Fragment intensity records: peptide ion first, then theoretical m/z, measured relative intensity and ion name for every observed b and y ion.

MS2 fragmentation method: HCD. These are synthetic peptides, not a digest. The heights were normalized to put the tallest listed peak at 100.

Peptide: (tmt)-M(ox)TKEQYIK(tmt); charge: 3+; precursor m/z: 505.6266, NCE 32
245.184 3 y(2)++
303.678 2 b(3)++
326.715 1 y(3)++
368.199 10 b(4)++
376.276 100 y(1)
377.206 6 b(1)
390.744 2 y(4)++
432.228 10 b(5)++
478.253 11 b(2)
489.360 97 y(2)
513.760 13 b(6)++
519.313 6 y(6)++
569.837 2 y(7)++
570.302 3 b(7)++
606.348 8 b(3)
652.423 48 y(3)
735.391 6 b(4)
780.482 9 y(4)
909.524 3 y(5)

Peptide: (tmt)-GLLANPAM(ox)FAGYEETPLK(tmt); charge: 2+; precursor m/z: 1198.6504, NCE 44
287.192 59 b(1)
376.276 56 y(1)
400.276 100 b(2)
489.360 8 y(2)
513.360 78 b(3)
584.397 54 b(4)
586.413 63 y(3)
687.460 12 y(4)
698.440 59 b(5)
795.493 6 b(6)
816.503 4 y(5)
866.530 9 b(7)
945.545 3 y(6)
1013.565 1 b(8)
1165.630 3 y(8)
1236.667 1 y(9)

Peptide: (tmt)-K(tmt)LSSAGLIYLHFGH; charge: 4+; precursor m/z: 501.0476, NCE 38
156.077 25 y(1)
213.098 10 y(2)
249.116 7 y(4)++
294.218 2 b(1)++
305.658 2 y(5)++
350.760 2 b(2)++
360.167 16 y(3)
387.190 1 y(6)++
394.276 3 b(3)++
437.792 9 b(4)++
473.310 16 b(5)++
497.226 14 y(4)
501.821 100 b(6)++
558.363 58 b(7)++
610.310 5 y(5)
614.905 18 b(8)++
696.437 4 b(9)++
773.373 5 y(6)
886.457 1 y(7)
1002.635 4 b(6)
1115.719 3 b(7)

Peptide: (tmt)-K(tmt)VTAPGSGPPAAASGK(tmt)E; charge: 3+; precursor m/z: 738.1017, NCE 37
148.060 1 y(1)
294.218 5 b(1)++
343.752 7 b(2)++
394.276 30 b(3)++
429.794 37 b(4)++
478.321 4 b(5)++
480.272 8 y(8)++
505.318 7 y(2)
506.831 15 b(6)++
528.798 34 y(9)++
550.347 33 b(7)++
562.340 21 y(3)
578.858 100 b(8)++
587.428 18 b(1)
627.385 19 b(9)++
649.372 38 y(4)
675.911 2 b(10)++
677.862 3 y(13)++
686.497 10 b(2)
711.429 12 b(11)++
720.409 38 y(5)
746.948 4 b(12)++
782.467 1 b(13)++
787.544 17 b(3)
791.446 32 y(6)
858.581 26 b(4)
862.483 16 y(7)
959.536 40 y(8)
1012.656 4 b(6)
1056.589 7 y(9)
1099.688 8 b(7)
1113.610 4 y(10)
1156.709 21 b(8)
1200.642 1 y(11)
1257.664 2 y(12)
1354.716 4 y(13)

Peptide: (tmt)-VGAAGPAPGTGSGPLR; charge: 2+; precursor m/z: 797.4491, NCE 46
175.119 77 y(1)
288.203 2 y(2)
329.239 61 b(1)
385.256 20 y(3)
386.260 100 b(2)
442.277 22 y(4)
457.297 96 b(3)
528.334 53 b(4)
569.304 11 y(13)++
585.356 83 b(5)
682.409 10 b(6)
687.378 5 y(7)
744.400 6 y(8)
753.446 35 b(7)
841.453 26 y(9)
907.520 3 b(9)
912.490 4 y(10)
1008.568 1 b(10)
1009.543 10 y(11)
1066.564 13 y(12)
1137.601 8 y(13)
1152.621 1 b(12)
1208.638 3 y(14)
1209.642 2 b(13)
1265.660 12 y(15)

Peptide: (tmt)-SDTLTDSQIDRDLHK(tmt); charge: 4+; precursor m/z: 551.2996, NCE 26
257.171 25 y(2)++
299.854 11 y(5)+++
313.713 86 y(3)++
376.276 18 y(1)
432.229 4 b(2)
447.588 32 y(9)+++
485.930 11 y(10)+++
506.790 14 y(6)++
513.335 7 y(2)
519.612 25 y(11)+++
533.277 32 b(3)
563.333 32 y(7)++
609.641 7 b(14)+++
627.362 21 y(8)++
646.361 32 b(4)
670.878 32 y(9)++
728.391 39 y(10)++
747.409 7 b(5)
778.915 29 y(11)++
788.886 100 b(12)++
845.428 18 b(13)++
862.436 14 b(6)

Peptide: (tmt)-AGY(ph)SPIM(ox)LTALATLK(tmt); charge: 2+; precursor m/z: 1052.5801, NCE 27
301.207 36 b(1)
358.229 16 b(2)
376.276 100 y(1)
489.360 30 y(2)
590.407 60 y(3)
601.258 34 b(3)
661.445 57 y(4)
688.290 42 b(4)
774.529 18 y(5)
845.566 24 y(6)
898.427 40 b(6)
946.613 27 y(7)
1059.698 27 y(8)
1158.547 15 b(8)
1206.733 18 y(9)
1416.870 18 y(11)
1443.716 13 b(11)
1514.753 21 b(12)

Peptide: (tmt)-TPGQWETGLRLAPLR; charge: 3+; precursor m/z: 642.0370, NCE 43
175.119 100 y(1)
288.203 4 y(2)
331.218 64 b(1)
363.243 1 y(6)++
385.256 22 y(3)
419.785 1 y(7)++
428.271 3 b(2)
448.295 3 y(8)++
456.293 18 y(4)
485.292 16 b(3)
498.819 19 y(9)++
563.341 1 y(10)++
569.377 17 y(5)
613.351 36 b(4)
656.380 3 y(11)++
678.367 5 b(10)++
734.909 3 b(11)++
748.920 4 y(13)++
770.428 4 b(12)++
797.447 20 y(14)++
799.430 6 b(5)
875.496 2 b(14)++
928.473 4 b(6)
1086.542 1 b(8)